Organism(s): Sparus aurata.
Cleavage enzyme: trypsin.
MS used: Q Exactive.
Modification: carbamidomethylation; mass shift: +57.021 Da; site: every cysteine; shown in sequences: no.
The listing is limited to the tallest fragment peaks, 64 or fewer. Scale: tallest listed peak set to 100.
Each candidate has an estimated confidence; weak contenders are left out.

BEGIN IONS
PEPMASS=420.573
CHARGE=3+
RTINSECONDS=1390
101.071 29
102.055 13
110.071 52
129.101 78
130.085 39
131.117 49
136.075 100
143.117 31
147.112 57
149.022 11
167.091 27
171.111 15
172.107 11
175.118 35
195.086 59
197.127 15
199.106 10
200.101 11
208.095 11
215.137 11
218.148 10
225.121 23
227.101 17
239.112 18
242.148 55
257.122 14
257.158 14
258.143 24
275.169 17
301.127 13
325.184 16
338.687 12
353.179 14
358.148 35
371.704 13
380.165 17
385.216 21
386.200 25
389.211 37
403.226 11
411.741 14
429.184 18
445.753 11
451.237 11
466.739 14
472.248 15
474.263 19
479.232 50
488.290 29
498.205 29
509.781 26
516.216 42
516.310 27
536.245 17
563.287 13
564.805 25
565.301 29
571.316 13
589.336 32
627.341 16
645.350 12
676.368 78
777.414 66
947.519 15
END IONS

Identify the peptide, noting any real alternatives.
IQAGLTSTANKR
Assignment confidence: 99%

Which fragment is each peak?
Q immonium = 101.071; y1 = 175.118; b2-NH3 = 225.121; b2 = 242.148; internal QAG = 257.122; y6++ = 338.687; b4-NH3 = 353.179; y7++ = 389.211; y8++ = 445.753; y9++ = 474.263; y4 = 488.290; y10++ = 509.781; y11-H2O++ = 564.805; y11-NH3++ = 565.301; y5 = 589.336; y6 = 676.368; y7 = 777.414; y9 = 947.519
Another precursor seems to contribute: GHYASPEIQQK (3+, m/z 419.88): y1 = 147.112; b2 = 195.086; y2 = 275.169; b3 = 358.148; y3 = 403.226; b4 = 429.184; b5 = 516.216; y4 = 516.310; y5 = 645.350